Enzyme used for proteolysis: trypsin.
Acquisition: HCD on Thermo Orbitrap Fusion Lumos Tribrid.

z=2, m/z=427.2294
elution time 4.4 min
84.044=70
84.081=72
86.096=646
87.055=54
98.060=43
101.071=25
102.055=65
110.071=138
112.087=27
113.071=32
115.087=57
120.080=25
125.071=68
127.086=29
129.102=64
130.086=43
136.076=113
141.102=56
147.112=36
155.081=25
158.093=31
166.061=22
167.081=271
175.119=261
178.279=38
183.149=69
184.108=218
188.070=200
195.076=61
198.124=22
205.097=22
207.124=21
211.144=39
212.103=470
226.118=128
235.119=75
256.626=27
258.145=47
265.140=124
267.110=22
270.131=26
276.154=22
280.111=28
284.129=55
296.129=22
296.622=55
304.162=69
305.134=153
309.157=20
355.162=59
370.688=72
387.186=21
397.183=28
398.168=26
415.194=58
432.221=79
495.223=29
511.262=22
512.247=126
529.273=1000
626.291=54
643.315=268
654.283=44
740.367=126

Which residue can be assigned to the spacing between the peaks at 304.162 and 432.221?
Peak-to-peak difference 128.059; matches glutamine (Q), residue mass 128.059.

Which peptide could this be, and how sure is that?
- IPNPQER (confidence 99%)

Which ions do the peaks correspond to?
imm. E-H2O = 84.044; imm. L/I = 86.096; imm. N = 87.055; imm. Q = 101.071; imm. E = 102.055; imm. R-NH3 = 112.087; y1-NH3 = 158.093; y1 = 175.119; a2 = 183.149; internal PN-CO = 184.108; internal PQ-CO = 198.124; b2 = 211.144; internal PN = 212.103; internal PQ = 226.118; y4-NH3++ = 256.626; y4++ = 265.140; y2 = 304.162; internal PNP = 309.157; internal PQE = 355.162; y6++ = 370.688; y3-NH3 = 415.194; y3 = 432.221; y4-H2O = 511.262; y4-NH3 = 512.247; y4 = 529.273; y5-NH3 = 626.291; y5 = 643.315; y6 = 740.367

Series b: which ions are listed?
b2.

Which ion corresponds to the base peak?
m/z 529.273 is labelled y4, which refers to the last 4 residues (PQER), charge 1+.

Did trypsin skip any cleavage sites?
No, none.

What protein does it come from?
Heat shock protein HSP 90-beta (HSP90AB1, P08238), residues 76 to 82 (not unique: other genes encoding it, 1).